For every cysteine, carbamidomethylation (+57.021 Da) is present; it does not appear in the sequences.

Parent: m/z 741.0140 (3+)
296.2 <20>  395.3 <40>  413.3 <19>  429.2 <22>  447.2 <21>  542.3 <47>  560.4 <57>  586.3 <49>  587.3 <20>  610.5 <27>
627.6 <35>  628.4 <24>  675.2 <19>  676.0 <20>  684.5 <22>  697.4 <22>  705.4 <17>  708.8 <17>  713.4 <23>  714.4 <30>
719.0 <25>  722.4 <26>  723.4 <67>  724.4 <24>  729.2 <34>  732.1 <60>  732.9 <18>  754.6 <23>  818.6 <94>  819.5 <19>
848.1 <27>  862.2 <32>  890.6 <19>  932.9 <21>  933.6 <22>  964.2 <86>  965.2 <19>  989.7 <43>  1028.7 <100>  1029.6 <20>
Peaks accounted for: y5 at 586.3, y6 +Q at 714.4, b14(2+) at 754.6, b15(2+) +Q at 818.6, b16(2+) +S at 862.2, b17(2+) +G at 890.6, b18(2+) +F at 964.2, b19(2+) +E at 1028.7, y5+i at 587.3
Proposed sequence: DLAHLAAEVEGKCLQSGFEM[+15.9949] (confidence 90%)
Precursor mass error: +0.5 ppm
Matched intensity: 34%
Cleavages seen: 6 of 19
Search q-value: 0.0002
Neutral mass: 2220.020 Da
Order not shown by the fragments: D1-L14

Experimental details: The sample: run type: standard; material: synthetic tryptic peptide pool. Spectra from Orbitrap Fusion ETD, fragmentation method CID. MS2 resolution: low (0.5 m/z tolerance). The peptides are synthetic standards.